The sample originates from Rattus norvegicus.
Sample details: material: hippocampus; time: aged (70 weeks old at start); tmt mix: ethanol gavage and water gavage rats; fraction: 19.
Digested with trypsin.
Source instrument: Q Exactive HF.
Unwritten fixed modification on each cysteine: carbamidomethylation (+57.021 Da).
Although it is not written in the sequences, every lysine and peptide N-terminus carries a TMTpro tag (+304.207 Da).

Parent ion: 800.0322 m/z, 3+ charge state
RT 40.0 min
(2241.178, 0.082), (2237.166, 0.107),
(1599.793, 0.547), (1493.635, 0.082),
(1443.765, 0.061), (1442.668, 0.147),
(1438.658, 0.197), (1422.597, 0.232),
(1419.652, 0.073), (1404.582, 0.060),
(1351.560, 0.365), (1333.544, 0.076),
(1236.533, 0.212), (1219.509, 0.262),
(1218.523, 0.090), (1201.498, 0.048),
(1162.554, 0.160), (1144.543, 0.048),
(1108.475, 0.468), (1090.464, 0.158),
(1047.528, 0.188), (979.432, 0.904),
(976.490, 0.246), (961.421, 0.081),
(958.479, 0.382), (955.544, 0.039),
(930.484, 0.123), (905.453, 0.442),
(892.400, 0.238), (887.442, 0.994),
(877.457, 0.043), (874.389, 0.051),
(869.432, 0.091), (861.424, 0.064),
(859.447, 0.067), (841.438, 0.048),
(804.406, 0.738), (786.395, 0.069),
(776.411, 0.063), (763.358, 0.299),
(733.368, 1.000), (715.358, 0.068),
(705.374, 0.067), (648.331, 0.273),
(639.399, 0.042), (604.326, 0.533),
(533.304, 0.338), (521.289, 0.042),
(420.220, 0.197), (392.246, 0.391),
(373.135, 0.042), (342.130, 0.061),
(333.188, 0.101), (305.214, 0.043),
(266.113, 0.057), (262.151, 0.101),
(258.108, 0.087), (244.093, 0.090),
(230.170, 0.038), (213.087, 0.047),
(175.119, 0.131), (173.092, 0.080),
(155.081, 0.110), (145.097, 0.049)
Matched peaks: 175.119 (y1), 262.151 (y2), 333.188 (y3), 420.220 (y4), 533.304 (y5), 648.331 (y6), 763.358 (y7), 892.400 (y8), 979.432 (y9), 1108.475 (y10), 1236.533 (y11), 1351.560 (y12), 1422.597 (y13), 1493.635 (y14), 392.246 (b1), 604.326 (b3), 733.368 (b4), 804.406 (b5), 905.453 (b6), 976.490 (b7), 1047.528 (b8), 1162.554 (b9), 1419.652 (b11), 874.389 (y8-H2O), 961.421 (y9-H2O), 1090.464 (y10-H2O), 1218.523 (y11-H2O), 1219.509 (y11-NH3), 1333.544 (y12-H2O), 1404.582 (y13-H2O), 715.358 (b4-H2O), 786.395 (b5-H2O), 887.442 (b6-H2O), 958.479 (b7-H2O), 1144.543 (b9-H2O), 705.374 (a4), 776.411 (a5), 877.457 (a6), 145.097 (int. AT-CO), 155.081 (int. AT-H2O), 173.092 (int. AT), 213.087 (int. PD), 244.093 (int. DQ), 258.108 (int. QE), 342.130 (int. PDE), 373.135 (int. DQE), 305.214 (tag ion)
Peptide call: SPDEATAADQESEDDLSASR, probability 99%
Modified residues: only the fixed ones; Monoisotopic mass: 2397.0740 Da; Share of listed intensity explained: 86%; Cleavages seen: 18 of 19; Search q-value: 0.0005; From protein: FERM, ARHGEF and pleckstrin domain-containing protein 1 (Farp1, F1LYQ8); Protein positions: 882-901